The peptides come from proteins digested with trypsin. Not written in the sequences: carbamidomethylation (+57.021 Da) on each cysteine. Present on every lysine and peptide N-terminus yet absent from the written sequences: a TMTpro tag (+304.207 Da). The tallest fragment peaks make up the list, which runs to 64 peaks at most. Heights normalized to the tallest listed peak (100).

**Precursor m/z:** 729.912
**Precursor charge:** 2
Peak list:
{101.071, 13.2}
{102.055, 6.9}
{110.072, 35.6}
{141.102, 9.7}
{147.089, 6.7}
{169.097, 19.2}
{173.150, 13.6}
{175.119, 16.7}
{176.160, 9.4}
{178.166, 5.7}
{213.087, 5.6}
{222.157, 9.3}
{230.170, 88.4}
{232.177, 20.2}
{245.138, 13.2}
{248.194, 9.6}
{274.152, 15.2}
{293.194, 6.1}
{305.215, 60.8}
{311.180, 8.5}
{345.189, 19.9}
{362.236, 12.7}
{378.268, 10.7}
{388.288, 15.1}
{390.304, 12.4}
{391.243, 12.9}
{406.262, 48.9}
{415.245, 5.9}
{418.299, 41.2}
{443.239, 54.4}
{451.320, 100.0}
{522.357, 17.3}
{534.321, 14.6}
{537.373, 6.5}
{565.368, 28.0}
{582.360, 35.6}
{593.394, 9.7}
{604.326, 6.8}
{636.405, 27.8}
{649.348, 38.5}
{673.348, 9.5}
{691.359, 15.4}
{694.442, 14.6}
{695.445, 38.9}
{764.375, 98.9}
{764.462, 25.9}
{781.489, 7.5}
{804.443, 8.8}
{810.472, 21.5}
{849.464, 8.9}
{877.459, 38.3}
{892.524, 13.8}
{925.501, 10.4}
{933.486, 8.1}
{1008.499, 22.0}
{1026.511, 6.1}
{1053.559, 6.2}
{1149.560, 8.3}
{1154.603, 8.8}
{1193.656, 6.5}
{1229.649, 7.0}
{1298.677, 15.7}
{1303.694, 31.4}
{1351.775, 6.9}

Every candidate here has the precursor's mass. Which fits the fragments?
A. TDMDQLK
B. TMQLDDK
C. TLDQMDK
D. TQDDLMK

D.

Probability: 0.99
Labelled peaks: imm Q (101.071); whole tag (305.215); a(1) (378.268); b(1) (406.262); y(1) (451.320); b(2) (534.321); y(2) (582.360); b(3) (649.348); y(3) (695.445); b(4) (764.375); y(4) (810.472); a(5) (849.464); b(5) (877.459); y(5) (925.501); b(6) (1008.499); y(6) (1053.559)